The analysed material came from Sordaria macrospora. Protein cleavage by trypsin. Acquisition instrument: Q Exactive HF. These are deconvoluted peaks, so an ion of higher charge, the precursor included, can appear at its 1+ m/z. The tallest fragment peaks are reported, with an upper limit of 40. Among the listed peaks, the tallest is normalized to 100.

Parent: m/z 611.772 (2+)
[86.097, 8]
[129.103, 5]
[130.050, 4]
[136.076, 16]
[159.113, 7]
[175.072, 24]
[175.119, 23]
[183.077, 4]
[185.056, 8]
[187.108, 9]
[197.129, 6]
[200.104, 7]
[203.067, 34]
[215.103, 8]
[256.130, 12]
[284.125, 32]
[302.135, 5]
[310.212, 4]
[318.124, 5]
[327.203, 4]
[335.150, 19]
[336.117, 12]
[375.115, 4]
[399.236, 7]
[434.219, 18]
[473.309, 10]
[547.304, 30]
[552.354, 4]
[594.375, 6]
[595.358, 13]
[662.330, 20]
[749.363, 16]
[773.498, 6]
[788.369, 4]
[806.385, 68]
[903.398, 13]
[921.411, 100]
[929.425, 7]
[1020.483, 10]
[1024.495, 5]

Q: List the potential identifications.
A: DSVDGSDLVC(cam)R (99%)

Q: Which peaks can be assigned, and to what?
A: [(175.119, "y1"), (335.150, "y2"), (434.219, "y3"), (547.304, "y4"), (662.330, "y5"), (749.363, "y6"), (806.385, "y7"), (921.411, "y8"), (1020.483, "y9"), (203.067, "b2"), (302.135, "b3"), (318.124, "y2-NH3"), (788.369, "y7-H2O"), (903.398, "y8-H2O"), (185.056, "b2-H2O"), (284.125, "b3-H2O"), (175.072, "a2"), (159.113, "int SV-CO"), (187.108, "int SV"), (215.103, "int VD"), (375.115, "int DGSD"), (86.097, "imm. L/I")]

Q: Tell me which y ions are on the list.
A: y1, y2, y3, y4, y5, y6, y7, y8 and y9.

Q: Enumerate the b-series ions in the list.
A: b2 and b3.

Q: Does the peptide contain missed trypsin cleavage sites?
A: Count: 0.

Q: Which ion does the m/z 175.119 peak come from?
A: Peak m/z 175.119 -> y1: the last residue (R), charge 1+.